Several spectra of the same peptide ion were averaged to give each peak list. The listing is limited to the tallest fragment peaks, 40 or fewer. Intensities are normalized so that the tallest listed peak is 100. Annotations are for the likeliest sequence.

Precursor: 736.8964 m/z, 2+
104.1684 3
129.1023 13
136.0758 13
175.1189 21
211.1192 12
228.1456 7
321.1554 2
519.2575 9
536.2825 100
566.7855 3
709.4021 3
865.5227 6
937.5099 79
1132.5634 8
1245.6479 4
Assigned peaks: 175.1189 y1 +R, 536.2825 y4 +PTY, 1132.5634 y10, 566.7855 y10^2+, 1245.6479 y11 +L, 228.1456 b2 +AR, 709.4021 b7, 937.5099 b9 +ID, 321.1554 y2-NH3, 519.2575 y4-NH3, 211.1192 b2-NH3, 136.0758 imm(Y)
What it could be:
- ARLPAAEIDPTYR (prob. 0.90)
Modified residues: none | Elemental formula: C65H105N19O20 | Monoisotopic mass: 1471.7783 Da | Bond coverage: 5 of 12 | Protein match: Glycerol-3-phosphate transporter (glpT, P08194) | Protein positions: 12-24 | Organism: Escherichia coli

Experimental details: The sample was prepared from Escherichia coli. Fragmented by HCD.